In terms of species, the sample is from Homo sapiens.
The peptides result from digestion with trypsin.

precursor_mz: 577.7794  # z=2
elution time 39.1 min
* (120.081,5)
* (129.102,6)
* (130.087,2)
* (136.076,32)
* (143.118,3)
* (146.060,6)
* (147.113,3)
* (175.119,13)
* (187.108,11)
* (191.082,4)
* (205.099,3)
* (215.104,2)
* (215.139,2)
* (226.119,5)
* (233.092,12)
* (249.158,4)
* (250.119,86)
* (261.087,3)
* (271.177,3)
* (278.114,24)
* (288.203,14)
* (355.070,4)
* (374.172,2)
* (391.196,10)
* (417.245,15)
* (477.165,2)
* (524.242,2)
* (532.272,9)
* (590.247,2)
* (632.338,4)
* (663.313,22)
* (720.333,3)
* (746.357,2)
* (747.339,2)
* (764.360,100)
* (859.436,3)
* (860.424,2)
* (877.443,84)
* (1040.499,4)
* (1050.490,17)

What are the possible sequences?
NYITMDELR (confidence 99%)

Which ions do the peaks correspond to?
imm. Y	136.076
y(1)	175.119
internal IT	215.139
a(2)	250.119
b(2)-NH3	261.087
y(2)-NH3	271.177
b(2)	278.114
y(2)	288.203
b(3)-NH3	374.172
b(3)	391.196
y(3)	417.245
internal TMDE	477.165
y(4)	532.272
y(5)	663.313
y(6)-H2O	746.357
y(6)-NH3	747.339
y(6)	764.360
y(7)-H2O	859.436
y(7)-NH3	860.424
y(7)	877.443
y(8)	1040.499

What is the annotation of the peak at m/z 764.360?
The ion y(6) accounts for m/z 764.360: the last 6 residues (TMDELR), charge 1+.

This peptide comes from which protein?
Alpha-actinin-1 (ACTN1, P12814), residues 841 to 849.

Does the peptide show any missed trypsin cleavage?
None present.

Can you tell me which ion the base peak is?
That's y(6) at m/z 764.360, in other words the last 6 residues (TMDELR), charge 1+.